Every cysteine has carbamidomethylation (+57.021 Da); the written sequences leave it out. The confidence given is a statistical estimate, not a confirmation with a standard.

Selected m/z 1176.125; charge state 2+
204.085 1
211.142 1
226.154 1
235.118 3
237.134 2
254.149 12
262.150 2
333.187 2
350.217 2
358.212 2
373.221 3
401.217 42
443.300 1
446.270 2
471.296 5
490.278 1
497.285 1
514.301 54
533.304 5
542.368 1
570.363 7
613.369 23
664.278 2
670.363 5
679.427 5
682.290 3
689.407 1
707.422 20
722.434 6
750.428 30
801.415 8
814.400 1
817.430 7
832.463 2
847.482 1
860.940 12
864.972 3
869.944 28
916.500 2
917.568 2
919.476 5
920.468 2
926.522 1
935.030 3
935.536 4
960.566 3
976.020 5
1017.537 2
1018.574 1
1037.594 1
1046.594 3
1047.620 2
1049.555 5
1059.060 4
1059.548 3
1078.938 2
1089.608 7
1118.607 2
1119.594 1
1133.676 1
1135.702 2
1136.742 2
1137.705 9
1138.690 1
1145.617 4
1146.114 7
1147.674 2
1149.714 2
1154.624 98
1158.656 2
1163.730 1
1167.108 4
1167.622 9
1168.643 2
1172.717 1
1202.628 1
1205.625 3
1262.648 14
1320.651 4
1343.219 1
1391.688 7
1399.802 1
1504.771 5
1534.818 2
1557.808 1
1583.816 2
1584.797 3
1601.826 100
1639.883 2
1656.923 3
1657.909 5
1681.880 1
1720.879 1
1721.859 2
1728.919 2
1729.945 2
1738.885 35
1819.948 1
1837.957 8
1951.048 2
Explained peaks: int. PI (211.142), a2 (226.154), int. HP (235.118), int. VH (237.134), b2 (254.149), y2 (262.150), y3 (333.187), int. LVH (350.217), a3 (373.221), b3 (401.217), y4 (446.270), int. FLVH (497.285), b4 (514.301), y5 (533.304), b5 (613.369), y6 (670.363), a6 (722.434), b6 (750.428), y15²⁺ (801.415), y7 (817.430), b7 (847.482), y16-H2O²⁺ (860.940), y16²⁺ (869.944), y8 (916.500), y17²⁺ (919.476), b8 (960.566), y18²⁺ (976.020), y9 (1017.537), y19²⁺ (1049.555), b9 (1089.608), precursor-NH3²⁺ (1167.622), y11 (1205.625), y12 (1262.648), y13 (1391.688), y14 (1504.771), b14 (1534.818), y15-H2O (1583.816), y15-NH3 (1584.797), y15 (1601.826), b15 (1681.880), y16-H2O (1720.879), y16-NH3 (1721.859), y16 (1738.885), y17-H2O (1819.948), y17 (1837.957), y18 (1951.048)
Match: (carb)-PLFLVHPIEGSTTVFHSLASR (prob. 99%)
PTMs: carbamylation on the N-terminus | Chemical formula: C108H167N29O30 | Theoretical neutral mass: 2350.2434 Da | Intensity explained: 66% | Protein's organism: Homo sapiens | Observed mass: 2350.235 Da

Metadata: The sample under study is from Homo sapiens. BT-474 cell lysates digested; full proteome fractionated by hydrophilic strong anion exchange (24 fractions) and phosphopeptides enriched and fractionated (4 fractions); LC-MS/MS on a Q Exactive. Experimental condition: strain: BT-474; material: cultured breast cancer cells; extract: full proteome, hydrophilic strong anion exchange fractionation; fraction: 6. Cleaved with trypsin. Fragment ions were generated by HCD.